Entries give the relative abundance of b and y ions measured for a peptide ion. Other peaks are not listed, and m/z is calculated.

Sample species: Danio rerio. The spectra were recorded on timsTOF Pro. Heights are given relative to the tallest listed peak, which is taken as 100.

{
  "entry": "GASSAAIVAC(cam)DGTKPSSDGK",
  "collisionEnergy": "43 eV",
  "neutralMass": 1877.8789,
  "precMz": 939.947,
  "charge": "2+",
  "peaks": [[216.098, 23, "b3"], [303.130, 46, "b4"], [319.161, 38, "y3"], [374.167, 64, "b5"], [406.193, 57, "y4"], [445.204, 78, "b6"], [493.225, 37, "y5"], [558.288, 100, "b7"], [590.278, 73, "y6"], [657.357, 43, "b8"], [718.373, 38, "y7"], [728.394, 51, "b9"], [819.421, 21, "y8"], [876.442, 24, "y9"], [991.469, 19, "y10"], [1003.451, 34, "b11"], [1151.500, 11, "y11"], [1161.521, 8, "b13"], [1222.537, 18, "y12"], [1321.605, 9, "y13"], [1434.689, 8, "y14"]]
}

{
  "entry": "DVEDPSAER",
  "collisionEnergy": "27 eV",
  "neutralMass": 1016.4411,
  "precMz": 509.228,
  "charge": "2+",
  "peaks": [[304.162, 25, "y2"], [344.145, 45, "b3"], [375.199, 47, "y3"], [459.172, 81, "b4"], [462.231, 77, "y4"], [556.225, 77, "b5"], [559.283, 100, "y5"], [643.257, 38, "b6"], [674.310, 42, "y6"], [714.294, 43, "b7"], [803.353, 82, "y7"]]
}

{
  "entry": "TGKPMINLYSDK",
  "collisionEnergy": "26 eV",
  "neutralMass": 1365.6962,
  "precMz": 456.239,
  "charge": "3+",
  "peaks": [[349.172, 98, "y3"], [512.235, 45, "y4"], [515.265, 92, "b5"], [625.319, 100, "y5"], [628.349, 98, "b6"], [739.362, 85, "y6"]]
}

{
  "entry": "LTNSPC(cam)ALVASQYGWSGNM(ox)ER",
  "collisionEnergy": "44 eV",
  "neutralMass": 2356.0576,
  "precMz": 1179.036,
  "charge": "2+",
  "peaks": [[329.182, 48, "b3"], [416.214, 100, "b4"], [451.197, 31, "y3"], [565.240, 75, "y4"], [622.261, 56, "y5"], [673.297, 60, "b6"], [709.293, 74, "y6"], [744.334, 22, "b7"], [857.419, 12, "b8"], [895.373, 43, "y7"], [952.394, 25, "y8"], [956.487, 51, "b9"], [1027.524, 26, "b10"], [1114.556, 43, "b11"], [1115.458, 42, "y9"], [1330.548, 14, "y11"], [1500.654, 22, "y13"], [1613.738, 74, "y14"]]
}

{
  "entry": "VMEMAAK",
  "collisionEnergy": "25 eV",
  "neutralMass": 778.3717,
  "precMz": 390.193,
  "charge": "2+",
  "peaks": [[218.150, 37, "y2"], [289.187, 45, "y3"], [360.159, 45, "b3"], [420.228, 55, "y4"], [549.270, 100, "y5"], [680.311, 30, "y6"]]
}

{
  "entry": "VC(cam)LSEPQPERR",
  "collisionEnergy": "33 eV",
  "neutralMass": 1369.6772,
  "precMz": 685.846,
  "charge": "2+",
  "peaks": [[260.106, 56, "b2"], [331.220, 73, "y2"], [373.190, 59, "b3"], [460.222, 35, "b4"], [557.315, 100, "y4"], [589.265, 49, "b5"], [685.374, 65, "y5"], [686.318, 75, "b6"], [782.427, 67, "y6"], [814.376, 83, "b7"], [911.429, 14, "b8"], [911.469, 32, "y7"], [998.501, 52, "y8"], [1040.472, 59, "b9"], [1111.585, 35, "y9"], [1196.573, 14, "b10"]]
}